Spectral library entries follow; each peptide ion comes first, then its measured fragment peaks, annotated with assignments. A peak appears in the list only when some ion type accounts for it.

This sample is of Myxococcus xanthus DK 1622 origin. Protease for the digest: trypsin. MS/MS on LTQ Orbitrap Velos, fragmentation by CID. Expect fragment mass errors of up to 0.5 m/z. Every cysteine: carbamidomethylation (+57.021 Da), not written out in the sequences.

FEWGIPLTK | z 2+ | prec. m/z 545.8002
(249.1, 21) (a2)
(277.1, 34) (b2)
(407.8, 11) (y7++)
(458.3, 40) (y4)
(459.3, 5) (y4 isotope)
(463.2, 12) (b3)
(520.2, 8) (b4)
(536.7, 25) (parent-H2O++)
(571.4, 7) (y5)
(628.5, 31) (y6)
(629.5, 3) (y6 isotope)
(633.4, 19) (b5)
(814.5, 100) (y7)
(815.5, 13) (y7 isotope)
(943.6, 3) (y8)
Confidence in the match: high, 99%